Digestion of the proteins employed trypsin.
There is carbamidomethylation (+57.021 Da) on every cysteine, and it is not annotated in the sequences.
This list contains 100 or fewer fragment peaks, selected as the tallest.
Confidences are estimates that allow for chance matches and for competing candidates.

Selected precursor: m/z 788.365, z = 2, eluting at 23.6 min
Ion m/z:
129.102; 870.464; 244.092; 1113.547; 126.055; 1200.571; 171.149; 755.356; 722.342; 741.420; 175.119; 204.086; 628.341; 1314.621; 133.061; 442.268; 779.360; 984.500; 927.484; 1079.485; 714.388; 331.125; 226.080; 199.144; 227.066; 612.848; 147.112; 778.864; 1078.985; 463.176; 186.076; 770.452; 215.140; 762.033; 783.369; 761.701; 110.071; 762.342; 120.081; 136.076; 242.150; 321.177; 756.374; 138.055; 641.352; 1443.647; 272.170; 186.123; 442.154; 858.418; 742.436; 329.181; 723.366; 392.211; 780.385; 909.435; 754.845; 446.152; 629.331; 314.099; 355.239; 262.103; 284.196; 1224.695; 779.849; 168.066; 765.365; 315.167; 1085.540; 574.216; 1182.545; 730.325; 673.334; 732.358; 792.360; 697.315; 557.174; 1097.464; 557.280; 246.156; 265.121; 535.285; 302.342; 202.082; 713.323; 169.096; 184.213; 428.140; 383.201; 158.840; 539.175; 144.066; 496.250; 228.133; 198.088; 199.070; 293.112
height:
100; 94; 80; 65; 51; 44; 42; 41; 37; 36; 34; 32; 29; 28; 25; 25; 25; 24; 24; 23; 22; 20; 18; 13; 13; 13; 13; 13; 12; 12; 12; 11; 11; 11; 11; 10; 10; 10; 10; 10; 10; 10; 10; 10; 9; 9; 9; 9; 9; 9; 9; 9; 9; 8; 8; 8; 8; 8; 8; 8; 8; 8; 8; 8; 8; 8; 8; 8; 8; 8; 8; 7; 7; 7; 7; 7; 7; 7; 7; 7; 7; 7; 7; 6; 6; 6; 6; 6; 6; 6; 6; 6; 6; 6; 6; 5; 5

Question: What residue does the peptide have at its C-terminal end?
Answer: It is asparagine (N).

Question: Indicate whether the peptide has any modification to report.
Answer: No reportable modification.

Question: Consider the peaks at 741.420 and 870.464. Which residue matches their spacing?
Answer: The gap amounts to 129.044; the matching residue is glutamate (E) at residue mass 129.043.

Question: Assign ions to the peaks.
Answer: 870.46 is b8; 244.09 is y2-H2O; 1113.55 is b11; 1200.57 is b12; 171.15 is a2; 722.34 is b14++; 741.42 is b7; 628.34 is b6; 1314.62 is b13; 133.06 is y1; 442.27 is b4; 779.36 is prec-H2O++; 984.50 is b10; 927.48 is b9; 331.13 is ESN internal; 199.14 is b2; 463.18 is y4; 1443.65 is b14; 446.15 is y4-NH3; 262.10 is y2; 779.85 is prec-NH3++; 574.22 is y5-H2O; 1182.55 is b12-H2O; 730.33 is y14-NH3++; 557.28 is b11++; 202.08 is SN internal; 713.32 is b14-H2O++

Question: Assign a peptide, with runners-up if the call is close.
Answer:
* VVSRADLEGGESNEN	0.99

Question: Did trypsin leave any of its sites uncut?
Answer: 1, C-terminal to R4.